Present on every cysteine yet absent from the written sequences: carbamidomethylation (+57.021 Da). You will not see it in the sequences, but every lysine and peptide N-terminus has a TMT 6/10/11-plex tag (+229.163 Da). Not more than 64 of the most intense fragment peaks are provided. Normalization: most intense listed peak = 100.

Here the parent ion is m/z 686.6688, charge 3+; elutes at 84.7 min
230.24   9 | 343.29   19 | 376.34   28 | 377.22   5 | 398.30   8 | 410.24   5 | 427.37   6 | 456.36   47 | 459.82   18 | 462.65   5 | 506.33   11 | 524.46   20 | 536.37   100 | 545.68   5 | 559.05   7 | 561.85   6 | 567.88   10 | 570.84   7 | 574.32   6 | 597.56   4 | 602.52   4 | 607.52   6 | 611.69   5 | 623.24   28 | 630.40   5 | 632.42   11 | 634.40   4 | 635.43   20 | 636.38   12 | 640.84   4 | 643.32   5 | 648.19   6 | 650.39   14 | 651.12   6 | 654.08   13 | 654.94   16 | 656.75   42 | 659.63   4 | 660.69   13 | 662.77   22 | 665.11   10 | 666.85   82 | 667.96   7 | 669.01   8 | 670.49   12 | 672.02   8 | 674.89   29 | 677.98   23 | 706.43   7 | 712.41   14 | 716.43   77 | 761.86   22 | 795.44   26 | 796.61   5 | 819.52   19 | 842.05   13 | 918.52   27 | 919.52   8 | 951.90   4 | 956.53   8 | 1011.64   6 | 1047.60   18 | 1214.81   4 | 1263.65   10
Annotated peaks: [(376.34, "y1"), (377.22, "y1 M+1"), (398.30, "y4^2"), (459.82, "b6^2"), (506.33, "y6^2"), (524.46, "b7^2"), (536.37, "y2"), (561.85, "y7-H2O^2"), (567.88, "b8^2"), (570.84, "y7^2"), (632.42, "b9^2"), (635.43, "y3"), (706.43, "b4"), (712.41, "b10^2"), (761.86, "b11^2"), (795.44, "y4"), (796.61, "y4 M+1"), (819.52, "b5"), (842.05, "b12^2"), (918.52, "b6"), (919.52, "b6 M+1"), (1011.64, "y6"), (1047.60, "b7"), (1263.65, "b9")]
Proposed sequence: CGCVLVESECVCK, probability 99%
Mods: only the fixed ones
Theoretical neutral mass: 2056.9820 Da
Intensity explained: 41%
Bonds covered: 9 of 12
Protein: Inositol 1,4,5-trisphosphate receptor-interacting protein-like 1 (ITPRIPL1, Q6GPH6)
Residues: 262-274

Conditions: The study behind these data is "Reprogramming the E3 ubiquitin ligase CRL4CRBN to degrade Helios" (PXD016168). The sample was obtained from Homo sapiens. Recorded for this sample: run type: fraction series; strain: Jurkat; material: cells; health: T-cell acute lymphoblastic leukemia cell line; time: 4 hours; tmt channels: vehicle (DMSO) x3, ALV1 1 µM, ALV2 1 µM; fraction: 21. Digested with trypsin. Data were collected with CID fragmentation on Orbitrap Fusion Lumos. Fragment masses are of low resolution, good to about 0.5 m/z.